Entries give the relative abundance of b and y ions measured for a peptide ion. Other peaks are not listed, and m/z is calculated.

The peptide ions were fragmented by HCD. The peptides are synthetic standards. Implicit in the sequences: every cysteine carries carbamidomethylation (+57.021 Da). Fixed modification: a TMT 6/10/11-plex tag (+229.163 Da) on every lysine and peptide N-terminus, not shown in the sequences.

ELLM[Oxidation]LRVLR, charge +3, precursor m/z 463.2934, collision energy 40
[
[175.119]=58 <y1>
[272.190]=4 <y4++>
[288.203]=13 <y2>
[328.732]=17 <y5++>
[359.213]=68 <b1>
[387.271]=31 <y3>
[402.250]=3 <y6++>
[472.297]=100 <b2>
[501.304]=4 <b6++>
[515.334]=5 <y8++>
[543.373]=1 <y4>
[550.839]=2 <b7++>
[585.381]=74 <b3>
[656.457]=2 <y5>
[732.416]=4 <b4>
]

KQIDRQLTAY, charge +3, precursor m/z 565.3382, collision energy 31
[
[182.081]=83 <y1>
[253.118]=41 <y2>
[294.218]=20 <b1++>
[354.166]=4 <y3>
[358.247]=18 <b2++>
[414.789]=14 <b3++>
[472.302]=100 <b4++>
[550.353]=53 <b5++>
[614.382]=6 <b6++>
[670.924]=30 <b7++>
[721.448]=66 <b8++>
[751.410]=54 <y6>
[756.967]=58 <b9++>
[866.437]=19 <y7>
[943.598]=7 <b4>
[979.521]=12 <y8>
[1107.579]=21 <y9>
]

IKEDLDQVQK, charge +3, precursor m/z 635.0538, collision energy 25
[
[252.671]=3 <y2++>
[343.254]=3 <b1>
[376.276]=14 <y1>
[415.281]=6 <b3++>
[472.794]=87 <b4++>
[504.334]=29 <y2>
[529.337]=8 <b5++>
[586.850]=100 <b6++>
[603.403]=15 <y3>
[650.879]=31 <b7++>
[700.414]=38 <b8++>
[731.461]=42 <y4>
[764.443]=11 <b9++>
[780.953]=5 <y9++>
[846.488]=8 <y5>
[959.572]=35 <y6>
[1300.751]=3 <b7>
]

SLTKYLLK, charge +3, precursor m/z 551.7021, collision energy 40
[
[317.202]=58 <b1>
[376.276]=100 <y1>
[430.286]=40 <b2>
[444.800]=45 <b4++>
[489.360]=85 <y2>
[526.331]=75 <b5++>
[531.334]=28 <b3>
[561.886]=18 <y5++>
[582.873]=74 <b6++>
[602.444]=63 <y3>
[612.410]=36 <y6++>
[639.415]=41 <b7++>
[668.952]=32 <y7++>
[765.507]=64 <y4>
[888.592]=7 <b4>
[1051.655]=10 <b5>
[1164.739]=11 <b6>
[1223.813]=2 <y6>
[1277.823]=4 <b7>
]

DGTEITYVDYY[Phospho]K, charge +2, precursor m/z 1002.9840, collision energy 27
[
[345.197]=57 <b1>
[376.276]=30 <y1>
[402.219]=9 <b2>
[503.266]=14 <b3>
[619.305]=16 <y2>
[632.309]=38 <b4>
[745.393]=45 <b5>
[782.369]=100 <y3>
[846.441]=31 <b6>
[897.396]=43 <y4>
[996.464]=32 <y5>
[1009.504]=28 <b7>
[1108.572]=32 <b8>
[1159.527]=22 <y6>
[1223.599]=72 <b9>
[1260.575]=32 <y7>
[1373.659]=12 <y8>
[1386.663]=7 <b10>
[1660.771]=23 <y11>
]

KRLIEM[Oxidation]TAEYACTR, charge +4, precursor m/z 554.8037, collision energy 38
[
[175.119]=75 <y1>
[218.602]=2 <y3++>
[248.515]=6 <b2+++>
[254.121]=4 <y4++>
[276.167]=17 <y2>
[294.218]=6 <b1++>
[366.918]=53 <b5+++>
[372.268]=4 <b2++>
[415.930]=30 <b6+++>
[428.810]=4 <b3++>
[436.197]=51 <y3>
[449.613]=25 <b7+++>
[473.292]=9 <b8+++>
[485.352]=8 <b4++>
[507.234]=100 <y4>
[516.306]=8 <b9+++>
[549.874]=57 <b5++>
[623.391]=21 <b6++>
[670.298]=96 <y5>
[673.915]=23 <b7++>
[709.434]=13 <b8++>
[773.955]=15 <b9++>
[799.340]=66 <y6>
[870.377]=23 <y7>
[971.425]=4 <y8>
]

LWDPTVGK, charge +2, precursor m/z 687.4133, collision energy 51
[
[343.254]=100 <b1>
[376.276]=24 <y1>
[433.297]=56 <y2>
[529.334]=16 <b2>
[532.366]=20 <y3>
[633.413]=12 <y4>
[644.361]=46 <b3>
[730.466]=19 <y5>
[741.413]=2 <b4>
[845.493]=1 <y6>
]

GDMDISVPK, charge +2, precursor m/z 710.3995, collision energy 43
[
[287.192]=8 <b1>
[376.276]=22 <y1>
[402.219]=45 <b2>
[473.328]=100 <y2>
[533.259]=8 <b3>
[572.397]=4 <y3>
[648.286]=96 <b4>
[659.429]=5 <y4>
[761.370]=19 <b5>
[772.513]=3 <y5>
[848.402]=31 <b6>
[947.471]=5 <b7>
]

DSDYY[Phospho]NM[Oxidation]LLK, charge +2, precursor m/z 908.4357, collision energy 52
[
[345.197]=52 <b1>
[376.276]=38 <y1>
[432.229]=14 <b2>
[489.360]=9 <y2>
[547.256]=100 <b3>
[602.444]=4 <y3>
[710.319]=14 <b4>
[953.349]=3 <b5>
[1067.392]=2 <b6>
]